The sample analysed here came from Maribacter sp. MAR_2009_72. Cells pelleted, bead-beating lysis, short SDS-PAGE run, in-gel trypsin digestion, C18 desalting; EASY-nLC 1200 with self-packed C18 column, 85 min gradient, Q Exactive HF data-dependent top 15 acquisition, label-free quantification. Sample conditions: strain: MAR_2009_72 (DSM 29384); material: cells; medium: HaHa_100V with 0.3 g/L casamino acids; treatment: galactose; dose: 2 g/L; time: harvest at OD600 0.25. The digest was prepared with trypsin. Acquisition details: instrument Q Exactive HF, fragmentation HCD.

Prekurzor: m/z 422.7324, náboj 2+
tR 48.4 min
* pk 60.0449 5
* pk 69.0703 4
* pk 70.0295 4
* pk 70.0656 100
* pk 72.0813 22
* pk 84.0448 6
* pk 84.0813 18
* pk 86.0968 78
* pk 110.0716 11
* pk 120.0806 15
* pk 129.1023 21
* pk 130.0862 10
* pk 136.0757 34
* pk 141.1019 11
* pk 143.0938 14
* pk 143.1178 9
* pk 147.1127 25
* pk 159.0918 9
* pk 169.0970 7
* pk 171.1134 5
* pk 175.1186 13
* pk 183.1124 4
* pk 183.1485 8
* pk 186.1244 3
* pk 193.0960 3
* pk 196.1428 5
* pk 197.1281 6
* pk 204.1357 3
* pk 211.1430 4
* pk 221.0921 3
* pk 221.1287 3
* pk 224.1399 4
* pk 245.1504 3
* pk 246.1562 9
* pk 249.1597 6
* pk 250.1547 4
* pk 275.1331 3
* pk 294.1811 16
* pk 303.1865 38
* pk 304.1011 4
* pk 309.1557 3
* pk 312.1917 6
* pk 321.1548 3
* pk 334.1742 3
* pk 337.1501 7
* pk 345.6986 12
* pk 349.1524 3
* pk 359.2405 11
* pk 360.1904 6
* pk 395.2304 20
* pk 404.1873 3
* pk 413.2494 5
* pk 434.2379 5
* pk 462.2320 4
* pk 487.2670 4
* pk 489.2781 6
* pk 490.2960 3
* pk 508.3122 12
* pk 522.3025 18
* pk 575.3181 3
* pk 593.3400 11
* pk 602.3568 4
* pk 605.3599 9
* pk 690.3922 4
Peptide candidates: {"(pyro)-QGAPLTFK": "secure"}
Modifications: cyclisation to pyroglutamate on the N-terminus; Molecular formula: C40H61N9O11; Mass error: +1.4 ppm; Explained intensity: 58%; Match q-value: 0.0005; Neutral mass: 843.450 Da; Order not shown by the fragments: Q1-A3
Interpreted peaks: {"y1": 147.1127, "y2": 294.1811, "y3": 395.2304, "y4": 508.3122, "y5": 605.3599, "y5++": 303.1865, "b4": 337.1501, "y1-H2O": 129.1023, "y1-NH3": 130.0862, "a1": 84.0448, "a4": 309.1557, "internal AP-CO": 141.1019, "internal AP": 169.0970, "internal PL-CO": 183.1485, "internal PL": 211.1430, "internal PLT": 312.1917, "immonium P": 70.0656, "immonium K-NH3": 84.0813, "immonium L/I": 86.0968, "immonium F": 120.0806}
Further peaks fit a co-eluting peptide: IGYIGAPAYIAR, charge 3, m/z 422.24; its peaks: b2 171.1134, y1 175.1186, y2 246.1562, b3 334.1742, y3 359.2405, y4 522.3025, b6 575.3181, y5 593.3400, y6 690.3922